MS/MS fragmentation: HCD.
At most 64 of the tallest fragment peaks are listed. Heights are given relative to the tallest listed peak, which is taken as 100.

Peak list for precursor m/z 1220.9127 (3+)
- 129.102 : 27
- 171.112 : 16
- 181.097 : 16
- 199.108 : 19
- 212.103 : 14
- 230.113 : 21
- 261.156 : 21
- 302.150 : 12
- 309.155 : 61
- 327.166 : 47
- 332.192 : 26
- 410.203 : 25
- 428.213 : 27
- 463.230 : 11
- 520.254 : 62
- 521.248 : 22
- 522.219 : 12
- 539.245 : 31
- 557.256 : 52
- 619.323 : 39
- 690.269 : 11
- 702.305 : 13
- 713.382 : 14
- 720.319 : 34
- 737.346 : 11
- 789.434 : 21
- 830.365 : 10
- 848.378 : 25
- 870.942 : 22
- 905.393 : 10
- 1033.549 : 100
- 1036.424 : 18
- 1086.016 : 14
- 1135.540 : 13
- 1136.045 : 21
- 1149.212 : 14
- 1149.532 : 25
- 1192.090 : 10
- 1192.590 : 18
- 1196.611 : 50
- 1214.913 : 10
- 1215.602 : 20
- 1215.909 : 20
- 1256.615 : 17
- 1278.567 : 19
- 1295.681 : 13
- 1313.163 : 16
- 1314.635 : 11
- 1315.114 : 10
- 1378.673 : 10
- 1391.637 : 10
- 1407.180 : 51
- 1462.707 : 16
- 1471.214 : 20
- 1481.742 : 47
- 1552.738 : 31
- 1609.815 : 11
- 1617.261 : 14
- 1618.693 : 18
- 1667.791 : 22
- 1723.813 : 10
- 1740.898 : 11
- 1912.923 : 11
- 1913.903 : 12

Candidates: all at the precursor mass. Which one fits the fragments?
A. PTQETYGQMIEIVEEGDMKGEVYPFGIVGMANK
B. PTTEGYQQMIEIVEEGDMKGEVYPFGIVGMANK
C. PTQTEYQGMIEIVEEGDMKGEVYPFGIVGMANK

(C)
Matching the b and y ions to the spectrum gives 32 for A, 26 for B and 34 for C.

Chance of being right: 99%
Explained peaks:
| m/z | ion |
|---|---|
| 261.156 | y2 |
| 332.192 | y3 |
| 463.230 | y4 |
| 520.254 | y5 |
| 619.323 | y6 |
| 789.434 | y8 |
| 1033.549 | y10 |
| 1196.611 | y11 |
| 1295.681 | y12 |
| 1481.742 | y14 |
| 1740.898 | y16 |
| 870.942 | y16^2+ |
| 1912.923 | y18 |
| 1086.016 | y20^2+ |
| 1135.540 | y21^2+ |
| 1192.090 | y22^2+ |
| 1256.615 | y23^2+ |
| 1313.163 | y24^2+ |
| 1378.673 | y25^2+ |
| 1407.180 | y26^2+ |
| 1471.214 | y27^2+ |
| 1552.738 | y28^2+ |
| 1617.261 | y29^2+ |
| 1667.791 | y30^2+ |
| 199.108 | b2 |
| 327.166 | b3 |
| 428.213 | b4 |
| 557.256 | b5 |
| 720.319 | b6 |
| 848.378 | b7 |
| 905.393 | b8 |
| 1149.532 | b10 |
| 1278.567 | b11 |
| 1391.637 | b12 |
| 129.102 | y1-H2O |
| 1462.707 | y27-NH3^2+ |
| 181.097 | b2-H2O |
| 309.155 | b3-H2O |
| 410.203 | b4-H2O |
| 539.245 | b5-H2O |
| 702.305 | b6-H2O |
| 830.365 | b7-H2O |
| 171.112 | a2 |
| 1214.913 | prec-H2O^3+ |
| 212.103 | int(TQ-H2O) |
| 230.113 | int(TQ) |
| 302.150 | int(PFG) |
| 522.219 | int(QTEY) |
| 1136.045 | y21^2+ 13C |
| 1192.590 | y22^2+ 13C |